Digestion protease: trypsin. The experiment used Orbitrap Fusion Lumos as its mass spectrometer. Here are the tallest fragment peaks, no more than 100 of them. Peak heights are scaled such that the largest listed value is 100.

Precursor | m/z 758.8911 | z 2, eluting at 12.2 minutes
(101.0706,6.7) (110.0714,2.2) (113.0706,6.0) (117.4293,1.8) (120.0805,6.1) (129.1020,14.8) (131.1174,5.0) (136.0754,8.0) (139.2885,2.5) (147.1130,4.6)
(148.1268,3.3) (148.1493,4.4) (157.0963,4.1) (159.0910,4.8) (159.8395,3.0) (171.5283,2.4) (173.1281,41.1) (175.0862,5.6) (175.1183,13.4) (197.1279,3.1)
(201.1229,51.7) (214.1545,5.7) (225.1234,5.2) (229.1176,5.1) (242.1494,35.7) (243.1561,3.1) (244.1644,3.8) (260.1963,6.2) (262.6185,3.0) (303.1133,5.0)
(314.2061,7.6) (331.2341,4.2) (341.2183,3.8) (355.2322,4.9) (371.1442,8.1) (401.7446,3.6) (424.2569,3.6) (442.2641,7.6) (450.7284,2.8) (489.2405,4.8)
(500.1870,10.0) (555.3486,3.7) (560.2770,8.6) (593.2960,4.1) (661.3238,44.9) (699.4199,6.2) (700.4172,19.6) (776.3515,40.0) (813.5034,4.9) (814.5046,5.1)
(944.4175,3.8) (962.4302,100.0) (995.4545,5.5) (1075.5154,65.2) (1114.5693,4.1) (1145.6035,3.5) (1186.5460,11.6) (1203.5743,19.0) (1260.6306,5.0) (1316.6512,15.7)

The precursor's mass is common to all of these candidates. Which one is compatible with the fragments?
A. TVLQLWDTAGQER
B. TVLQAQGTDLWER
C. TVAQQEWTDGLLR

A fits best. b and y ions matched to peaks: 13 for A, 7 for B and 3 for C.

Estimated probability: 99%
Peak identities: 175.1183 is y1; 489.2405 is y4; 560.2770 is y5; 661.3238 is y6; 776.3515 is y7; 962.4302 is y8; 1075.5154 is y9; 1203.5743 is y10; 1316.6512 is y11; 201.1229 is b2; 314.2061 is b3; 442.2641 is b4; 555.3486 is b5; 944.4175 is y8-18; 1186.5460 is y10-17; 424.2569 is b4-18; 173.1281 is a2; 214.1545 is LQ-28 internal; 242.1494 is LQ internal; 341.2183 is VLQ internal; 355.2322 is LQL internal; 101.0706 is immonium Q; 159.0910 is immonium W